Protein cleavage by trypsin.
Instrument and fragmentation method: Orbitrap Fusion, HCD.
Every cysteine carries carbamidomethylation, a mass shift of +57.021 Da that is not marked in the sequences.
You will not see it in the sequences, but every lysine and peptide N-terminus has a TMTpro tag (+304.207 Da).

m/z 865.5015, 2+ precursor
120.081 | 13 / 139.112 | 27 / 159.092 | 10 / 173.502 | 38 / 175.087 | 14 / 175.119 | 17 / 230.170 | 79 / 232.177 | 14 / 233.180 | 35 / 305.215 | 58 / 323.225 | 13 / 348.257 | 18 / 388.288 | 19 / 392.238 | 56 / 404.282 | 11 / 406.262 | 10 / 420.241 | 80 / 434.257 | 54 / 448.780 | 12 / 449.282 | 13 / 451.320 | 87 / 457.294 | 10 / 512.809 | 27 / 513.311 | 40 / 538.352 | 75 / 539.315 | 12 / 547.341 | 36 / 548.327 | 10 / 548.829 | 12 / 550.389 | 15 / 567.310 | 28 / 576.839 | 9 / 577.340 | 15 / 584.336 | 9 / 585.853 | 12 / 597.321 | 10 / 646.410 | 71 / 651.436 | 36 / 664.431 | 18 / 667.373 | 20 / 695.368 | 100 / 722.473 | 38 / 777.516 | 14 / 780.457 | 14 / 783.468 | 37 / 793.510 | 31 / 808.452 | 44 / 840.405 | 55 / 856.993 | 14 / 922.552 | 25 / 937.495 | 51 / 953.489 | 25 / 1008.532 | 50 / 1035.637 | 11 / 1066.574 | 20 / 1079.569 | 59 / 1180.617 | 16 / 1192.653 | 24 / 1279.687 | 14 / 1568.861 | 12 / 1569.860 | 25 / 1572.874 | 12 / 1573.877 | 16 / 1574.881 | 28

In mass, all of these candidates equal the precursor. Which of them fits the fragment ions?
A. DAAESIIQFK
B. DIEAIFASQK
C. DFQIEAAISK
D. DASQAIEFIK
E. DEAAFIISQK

Choice C (DFQIEAAISK).

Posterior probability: 99%
Peak labels:
  120.081 imm(F)
  305.215 cleaved tag
  420.241 b1+
  451.320 y1+
  538.352 y2+
  539.315 a2+
  567.310 b2+
  651.436 y3+
  667.373 a3+
  695.368 b3+
  722.473 y4+
  780.457 a4+
  793.510 y5+
  808.452 b4+
  856.993 prec-NH3++
  922.552 y6+
  937.495 b5+
  1008.532 b6+
  1035.637 y7+
  1079.569 b7+
  1192.653 b8+
  1279.687 b9+
Probable co-eluting peptide: EYQDLLNVK (2+, m/z 865.50): y2+ 550.389, b2+ 597.321, y3+ 664.431, y4+ 777.516, b4+ 840.405, b5+ 953.489, b6+ 1066.574, b7+ 1180.617